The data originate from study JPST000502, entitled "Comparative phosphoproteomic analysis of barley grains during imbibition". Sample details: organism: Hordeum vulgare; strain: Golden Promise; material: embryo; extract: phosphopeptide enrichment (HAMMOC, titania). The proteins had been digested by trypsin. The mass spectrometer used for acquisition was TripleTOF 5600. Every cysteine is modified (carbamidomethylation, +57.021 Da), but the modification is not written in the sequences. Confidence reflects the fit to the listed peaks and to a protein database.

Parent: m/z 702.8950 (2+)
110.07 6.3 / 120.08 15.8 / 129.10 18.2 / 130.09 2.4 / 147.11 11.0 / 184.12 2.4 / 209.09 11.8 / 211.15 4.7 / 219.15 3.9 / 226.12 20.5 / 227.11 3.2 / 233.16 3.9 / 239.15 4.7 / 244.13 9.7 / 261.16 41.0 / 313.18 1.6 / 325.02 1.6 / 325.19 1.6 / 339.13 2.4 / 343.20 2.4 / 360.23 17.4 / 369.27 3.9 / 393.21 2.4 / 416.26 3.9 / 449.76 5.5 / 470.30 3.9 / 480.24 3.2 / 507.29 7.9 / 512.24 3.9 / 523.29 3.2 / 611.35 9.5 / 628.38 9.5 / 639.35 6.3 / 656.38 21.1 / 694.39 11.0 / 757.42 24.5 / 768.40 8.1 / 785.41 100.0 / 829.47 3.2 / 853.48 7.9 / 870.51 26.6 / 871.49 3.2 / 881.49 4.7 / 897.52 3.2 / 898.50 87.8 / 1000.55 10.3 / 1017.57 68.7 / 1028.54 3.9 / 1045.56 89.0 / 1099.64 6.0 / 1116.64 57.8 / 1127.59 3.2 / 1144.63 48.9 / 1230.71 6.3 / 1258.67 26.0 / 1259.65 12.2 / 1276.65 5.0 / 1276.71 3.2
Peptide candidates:
1. RVLTGEELFVNK 99%
Mods: none; Theoretical neutral mass: 1403.7773 Da; Error: -1.3 ppm; Bond coverage: 7 of 11; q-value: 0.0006
Fragment matches: 120.08 is imm(F), 129.10 is y1-H2O, 130.09 is y1-NH3, 147.11 is y1, 239.15 is b2-NH3, 244.13 is y2-NH3, 261.16 is y2, 343.20 is y3-NH3, 360.23 is y3, 369.27 is b3, 393.21 is b7++, 449.76 is b8++, 507.29 is y4, 523.29 is b9++, 628.38 is a6, 639.35 is b6-NH3, 656.38 is b6, 694.39 is precursor-NH3++, 768.40 is b7-NH3, 785.41 is b7, 870.51 is a8, 898.50 is b8, 1017.57 is a9, 1028.54 is b9-NH3, 1045.56 is b9, 1116.64 is a10, 1127.59 is b10-NH3, 1144.63 is b10, 1258.67 is b11